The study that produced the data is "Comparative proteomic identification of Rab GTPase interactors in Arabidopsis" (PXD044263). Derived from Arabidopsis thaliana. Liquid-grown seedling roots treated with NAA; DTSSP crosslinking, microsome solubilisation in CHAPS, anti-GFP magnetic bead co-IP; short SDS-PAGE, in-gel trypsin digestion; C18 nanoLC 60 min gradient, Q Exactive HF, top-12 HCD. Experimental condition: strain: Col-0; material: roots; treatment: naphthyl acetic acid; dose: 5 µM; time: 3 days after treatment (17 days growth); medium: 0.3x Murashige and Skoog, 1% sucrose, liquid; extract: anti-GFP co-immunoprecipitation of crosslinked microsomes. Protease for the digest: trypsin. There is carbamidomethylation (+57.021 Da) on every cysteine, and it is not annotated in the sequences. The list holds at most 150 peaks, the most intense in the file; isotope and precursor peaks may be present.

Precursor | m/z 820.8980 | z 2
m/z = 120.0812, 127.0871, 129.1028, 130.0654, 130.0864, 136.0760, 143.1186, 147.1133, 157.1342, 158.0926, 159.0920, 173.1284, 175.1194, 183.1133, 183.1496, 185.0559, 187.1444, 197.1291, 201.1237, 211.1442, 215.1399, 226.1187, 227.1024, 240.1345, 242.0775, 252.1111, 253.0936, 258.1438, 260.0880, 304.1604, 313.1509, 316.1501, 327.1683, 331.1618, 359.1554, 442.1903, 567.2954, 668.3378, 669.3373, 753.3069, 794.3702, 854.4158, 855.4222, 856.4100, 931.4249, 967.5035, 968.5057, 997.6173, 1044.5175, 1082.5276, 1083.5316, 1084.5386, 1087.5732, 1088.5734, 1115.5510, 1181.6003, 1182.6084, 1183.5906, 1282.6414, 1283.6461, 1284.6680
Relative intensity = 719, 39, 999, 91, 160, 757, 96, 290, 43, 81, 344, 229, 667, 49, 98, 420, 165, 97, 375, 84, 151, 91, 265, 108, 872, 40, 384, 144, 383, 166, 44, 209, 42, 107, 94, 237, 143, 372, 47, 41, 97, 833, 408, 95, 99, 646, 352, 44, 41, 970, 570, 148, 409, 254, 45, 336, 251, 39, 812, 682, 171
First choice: DSGVTVDIWTSYAAR
Confidence: 99%
Calculated monoisotopic mass: 1639.7842 Da; Precursor mass error: -1.7 ppm; Bonds covered: 9 of 14; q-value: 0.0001; Observed mass: 1639.781 Da
Peak annotations: 175.1194 y1, 567.2954 y5, 668.3378 y6, 854.4158 y7, 967.5035 y8, 1082.5276 y9, 1181.6003 y10, 1282.6414 y11, 260.0880 b3, 359.1554 b4, 158.0926 y1-NH3, 185.0559 b2-H2O, 242.0775 b3-H2O, 442.1903 b5-H2O, 331.1618 a4, 173.1284 int. VT-CO, 183.1133 int. VT-H2O, 201.1237 int. VT, 240.1345 int. GVT-H2O, 258.1438 int. GVT, 316.1501 int. TVD, 136.0760 imm. Y, 159.0920 imm. W, 669.3373 y6 M+1, 855.4222 y7 M+1, 968.5057 y8 M+1, 1083.5316 y9 M+1, 1084.5386 y9 M+2, 1182.6084 y10 M+1, 1283.6461 y11 M+1